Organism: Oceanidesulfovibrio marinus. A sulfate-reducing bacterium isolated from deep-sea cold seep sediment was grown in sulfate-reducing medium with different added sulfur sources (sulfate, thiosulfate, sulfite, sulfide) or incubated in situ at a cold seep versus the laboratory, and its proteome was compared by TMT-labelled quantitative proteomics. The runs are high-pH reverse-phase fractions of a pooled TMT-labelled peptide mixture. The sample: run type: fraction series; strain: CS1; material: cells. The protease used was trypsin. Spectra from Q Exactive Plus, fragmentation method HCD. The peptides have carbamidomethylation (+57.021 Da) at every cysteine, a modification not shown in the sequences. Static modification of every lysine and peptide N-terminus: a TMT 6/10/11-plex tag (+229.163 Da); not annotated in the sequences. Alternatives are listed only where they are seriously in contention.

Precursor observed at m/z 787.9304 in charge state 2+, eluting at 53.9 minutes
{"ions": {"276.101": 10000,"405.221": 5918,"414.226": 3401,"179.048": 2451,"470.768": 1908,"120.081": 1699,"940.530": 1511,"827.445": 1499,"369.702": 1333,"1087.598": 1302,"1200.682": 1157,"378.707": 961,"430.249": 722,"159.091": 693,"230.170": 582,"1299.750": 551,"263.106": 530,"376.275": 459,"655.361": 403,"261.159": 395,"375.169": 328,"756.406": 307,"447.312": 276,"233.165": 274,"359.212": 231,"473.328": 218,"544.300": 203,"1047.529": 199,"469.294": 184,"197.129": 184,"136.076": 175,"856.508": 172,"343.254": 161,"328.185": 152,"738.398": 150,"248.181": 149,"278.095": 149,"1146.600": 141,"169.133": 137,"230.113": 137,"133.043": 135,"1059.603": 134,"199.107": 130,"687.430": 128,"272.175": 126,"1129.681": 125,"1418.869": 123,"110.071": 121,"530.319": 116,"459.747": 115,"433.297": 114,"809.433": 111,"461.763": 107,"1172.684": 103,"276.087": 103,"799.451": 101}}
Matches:
* EAPQTALFLVPC, 99%
Modifications: only the fixed ones
Monoisotopic mass: 1573.8377 Da
Mass error: +5.4 ppm
Backbone bonds with an ion: 10 of 11
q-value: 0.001
Precursor neutral mass: 1573.846 Da
Order not shown by the fragments: P3-Q4
Peak identities: 276.101 y2 | 179.048 y1 | 120.081 imm(F) | 940.530 b7 | 827.445 b6 | 1087.598 b8 | 1200.682 b9 | 430.249 b2 | 230.170 cleaved tag | 1299.750 b10 | 655.361 b4 | 261.159 LF internal | 375.169 y3 | 756.406 b5 | 233.165 LF-CO internal | 359.212 b1 | 197.129 VP internal | 738.398 b5-H2O | 169.133 VP-CO internal | 230.113 QT internal | 133.043 imm(C(cam)) | 1059.603 a8 | 809.433 b6-H2O | 1172.684 a9 | 799.451 a6